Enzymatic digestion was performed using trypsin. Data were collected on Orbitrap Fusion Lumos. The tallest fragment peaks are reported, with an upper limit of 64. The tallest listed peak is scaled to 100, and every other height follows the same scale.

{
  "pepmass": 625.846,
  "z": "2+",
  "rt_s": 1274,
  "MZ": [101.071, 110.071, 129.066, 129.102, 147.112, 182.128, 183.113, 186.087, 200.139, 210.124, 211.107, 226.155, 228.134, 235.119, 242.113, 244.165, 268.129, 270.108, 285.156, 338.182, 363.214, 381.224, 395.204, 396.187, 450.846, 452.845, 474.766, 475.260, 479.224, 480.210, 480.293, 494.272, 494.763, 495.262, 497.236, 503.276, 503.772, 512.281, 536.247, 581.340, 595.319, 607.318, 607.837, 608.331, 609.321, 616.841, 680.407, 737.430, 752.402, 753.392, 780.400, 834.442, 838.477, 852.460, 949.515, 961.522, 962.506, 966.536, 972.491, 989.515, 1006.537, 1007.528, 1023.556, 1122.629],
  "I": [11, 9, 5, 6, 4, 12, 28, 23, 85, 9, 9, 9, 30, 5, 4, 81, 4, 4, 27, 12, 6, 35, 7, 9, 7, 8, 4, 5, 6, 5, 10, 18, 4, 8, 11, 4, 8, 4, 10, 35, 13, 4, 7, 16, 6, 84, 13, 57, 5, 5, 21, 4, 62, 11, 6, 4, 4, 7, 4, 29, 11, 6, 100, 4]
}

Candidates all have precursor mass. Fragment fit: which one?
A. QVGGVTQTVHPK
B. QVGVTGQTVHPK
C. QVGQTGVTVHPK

Candidate C: QVGQTGVTVHPK. Matching the b and y ions to the spectrum gives 12 for A, 12 for B and 15 for C.

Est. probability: 99%
Explained peaks:
ion	m/z
a1	101.071
immonium H	110.071
y1-H2O	129.102
y1	147.112
internal GQ	186.087
a2	200.139
b2-H2O	210.124
b2-NH3	211.107
y2-H2O	226.155
b2	228.134
internal HP	235.119
y2	244.165
b3-NH3	268.129
b3	285.156
internal TVH	338.182
y3-H2O	363.214
y3	381.224
b4-H2O	395.204
b4-NH3	396.187
y9-H2O^2	474.766
y9-NH3^2	475.260
y4	480.293
b10-H2O^2	495.262
b5-NH3	497.236
y10-H2O^2	503.276
y10-NH3^2	503.772
y10^2	512.281
y5	581.340
prec-H2O^2	616.841
y6	680.407
y7	737.430
b8-H2O	753.392
y8	838.477
b9-H2O	852.460
y9-NH3	949.515
y9	966.536
b10-H2O	989.515
y10-NH3	1006.537
b10	1007.528
y10	1023.556
y11	1122.629